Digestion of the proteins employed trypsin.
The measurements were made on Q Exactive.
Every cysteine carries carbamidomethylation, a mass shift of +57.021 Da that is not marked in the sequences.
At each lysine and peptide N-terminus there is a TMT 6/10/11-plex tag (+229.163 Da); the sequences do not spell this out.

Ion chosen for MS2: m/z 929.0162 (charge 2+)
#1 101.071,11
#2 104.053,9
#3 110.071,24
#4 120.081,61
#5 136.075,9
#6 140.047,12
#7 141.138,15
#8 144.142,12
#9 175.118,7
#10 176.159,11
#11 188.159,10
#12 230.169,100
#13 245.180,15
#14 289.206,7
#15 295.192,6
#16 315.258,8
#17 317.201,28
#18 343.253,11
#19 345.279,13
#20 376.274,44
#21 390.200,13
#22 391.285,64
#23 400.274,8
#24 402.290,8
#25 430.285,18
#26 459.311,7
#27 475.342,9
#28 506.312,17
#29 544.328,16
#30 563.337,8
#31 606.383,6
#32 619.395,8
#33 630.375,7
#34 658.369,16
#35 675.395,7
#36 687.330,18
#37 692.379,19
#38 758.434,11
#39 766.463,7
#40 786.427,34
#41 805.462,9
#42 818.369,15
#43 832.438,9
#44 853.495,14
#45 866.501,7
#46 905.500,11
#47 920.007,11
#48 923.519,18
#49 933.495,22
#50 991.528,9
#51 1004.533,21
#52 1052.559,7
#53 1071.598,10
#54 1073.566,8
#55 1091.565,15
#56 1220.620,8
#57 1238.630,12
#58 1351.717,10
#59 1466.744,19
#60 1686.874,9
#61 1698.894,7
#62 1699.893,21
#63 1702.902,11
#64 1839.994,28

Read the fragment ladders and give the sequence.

From precursor m/z 929.0162 and charge 2+, the neutral mass comes to 1856.018 Da.

The y series goes from the C-terminus, and its starting value is water plus a proton (19.018):
y1 376.274: +357.256 = K(+229.16)
y2 475.342: +99.068 = V
y3 606.383: +131.041 = M
y5 866.501: +260.118 = tentatively L/I + M(+15.99), or P + Y, order unknown
y6 923.519: +57.018 = G
y7 1052.559: +129.040 = E
Final y -> MH+: 804.47 = an open gap

The b ladder begins at 1.007 (a proton) and is read from the N-terminus:
b1 343.253: +342.246 = L/I with the terminal +229.16
b2 400.274: +57.021 = G
b3 563.337: +163.063 = Y
b4 692.379: +129.042 = E
b5 805.462: +113.083 = L/I
b? 991.528: +186.066 = tentatively W, or A + D, or E + G, order unknown

So far the sequence reads LGYELEG(260.118 Da)MVK, with masses in place of the unread parts. L stands for leucine or isoleucine, which have the same mass.

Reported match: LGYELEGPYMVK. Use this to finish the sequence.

The gap of 260.118 is PY, calculated 260.116.
The peptide's calculated mass is 1856.016 Da.

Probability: 99%
Annotation:
104.053  immonium M
136.075  immonium Y
230.169  tag ion
315.258  a1
343.253  b1
376.274  y1
400.274  b2
475.342  y2
563.337  b3
606.383  y3
692.379  b4
805.462  b5
866.501  y5
920.007  precursor-18^2+
923.519  y6
991.528  b7
1052.559  y7